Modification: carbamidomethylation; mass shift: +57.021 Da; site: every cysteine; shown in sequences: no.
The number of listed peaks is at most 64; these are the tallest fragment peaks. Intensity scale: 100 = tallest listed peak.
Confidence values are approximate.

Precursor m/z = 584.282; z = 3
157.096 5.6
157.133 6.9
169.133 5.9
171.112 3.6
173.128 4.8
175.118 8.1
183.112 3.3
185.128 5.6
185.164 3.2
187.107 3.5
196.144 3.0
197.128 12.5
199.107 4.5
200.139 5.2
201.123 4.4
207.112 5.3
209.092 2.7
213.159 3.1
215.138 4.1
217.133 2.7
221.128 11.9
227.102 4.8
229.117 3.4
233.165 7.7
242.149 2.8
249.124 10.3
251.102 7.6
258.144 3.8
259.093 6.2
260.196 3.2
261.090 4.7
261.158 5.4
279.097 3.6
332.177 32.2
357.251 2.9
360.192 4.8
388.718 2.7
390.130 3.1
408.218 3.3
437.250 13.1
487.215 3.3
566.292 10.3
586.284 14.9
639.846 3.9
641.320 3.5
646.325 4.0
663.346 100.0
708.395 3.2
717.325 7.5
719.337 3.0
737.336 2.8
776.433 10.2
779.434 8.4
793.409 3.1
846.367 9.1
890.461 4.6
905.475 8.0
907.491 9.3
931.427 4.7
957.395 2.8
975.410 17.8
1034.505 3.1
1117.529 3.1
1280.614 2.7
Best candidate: NKDEVMEELPEYVR, very high, 99%
Monoisotopic mass: 1749.8244 Da
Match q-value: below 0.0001
From protein: Lon protease (lon, O66605)
Position in protein: 753-766
Species: Aquifex aeolicus
Peak assignments: [(175.118, "y1"), (437.250, "y3"), (566.292, "y4"), (663.346, "y5"), (332.177, "y5^2"), (776.433, "y6"), (388.718, "y6^2"), (905.475, "y7"), (1034.505, "y8"), (487.215, "b4"), (586.284, "b5"), (717.325, "b6"), (846.367, "b7"), (975.410, "b8"), (646.325, "y5-NH3"), (957.395, "b8-H2O"), (199.107, "internal-PE-CO"), (201.123, "internal-EV-CO"), (209.092, "internal-PE-H2O"), (227.102, "internal-PE"), (229.117, "internal-EV"), (259.093, "internal-EE"), (261.090, "internal-ME"), (390.130, "internal-MEE")]

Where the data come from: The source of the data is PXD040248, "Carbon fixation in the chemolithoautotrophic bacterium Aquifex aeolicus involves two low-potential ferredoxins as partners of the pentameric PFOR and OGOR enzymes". The origin of the sample is Aquifex aeolicus. Recorded for this sample: strain: VF5; material: cells; medium: SME mineral medium with thiosulfate under H2/CO2; time: late exponential phase; extract: total protein extract (5% SDS), S-Trap digestion. The proteins were cleaved with trypsin. Spectra were recorded on Q Exactive using HCD fragmentation.